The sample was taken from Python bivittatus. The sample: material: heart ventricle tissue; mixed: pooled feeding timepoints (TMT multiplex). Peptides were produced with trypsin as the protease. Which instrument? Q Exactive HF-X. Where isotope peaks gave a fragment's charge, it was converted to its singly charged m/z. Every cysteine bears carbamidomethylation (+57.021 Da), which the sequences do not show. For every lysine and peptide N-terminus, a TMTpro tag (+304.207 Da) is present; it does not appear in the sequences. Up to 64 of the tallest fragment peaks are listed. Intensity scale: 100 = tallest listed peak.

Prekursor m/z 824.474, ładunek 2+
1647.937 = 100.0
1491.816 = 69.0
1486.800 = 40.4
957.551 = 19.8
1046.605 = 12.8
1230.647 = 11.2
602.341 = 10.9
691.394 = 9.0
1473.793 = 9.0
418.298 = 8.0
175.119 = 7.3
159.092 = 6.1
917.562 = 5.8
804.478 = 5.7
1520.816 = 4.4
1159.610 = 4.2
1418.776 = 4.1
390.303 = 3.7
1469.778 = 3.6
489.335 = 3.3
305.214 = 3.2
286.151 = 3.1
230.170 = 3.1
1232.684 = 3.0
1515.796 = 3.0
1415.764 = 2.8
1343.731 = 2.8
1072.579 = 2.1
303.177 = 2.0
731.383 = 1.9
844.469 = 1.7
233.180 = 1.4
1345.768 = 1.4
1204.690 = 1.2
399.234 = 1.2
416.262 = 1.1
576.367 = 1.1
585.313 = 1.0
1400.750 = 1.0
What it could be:
1) LASDLLEWIQR 0.99
Modified residues: only the fixed ones
Theoretical neutral mass: 1646.9316 Da
Cleavages seen: 10 of 10
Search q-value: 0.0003
Source protein: Alpha-actinin-4 (ACTN4, A0A9F5IVS1)
Observed mass: 1646.933 Da
Residues the ladder does not order: none
What each peak is:
m/z 159.092: Imm-W
m/z 175.119: y1
m/z 286.151: y2-17
m/z 303.177: y2
m/z 305.214: tag ion
m/z 390.303: a1
m/z 399.234: y3-17
m/z 416.262: y3
m/z 418.298: b1
m/z 489.335: b2
m/z 576.367: b3
m/z 585.313: y4-17
m/z 602.341: y4
m/z 691.394: b4
m/z 731.383: y5
m/z 804.478: b5
m/z 844.469: y6
m/z 917.562: b6
m/z 957.551: y7
m/z 1046.605: b7
m/z 1072.579: y8
m/z 1159.610: y9
m/z 1204.690: a8
m/z 1230.647: y10
m/z 1232.684: b8
m/z 1345.768: b9
m/z 1647.937: parent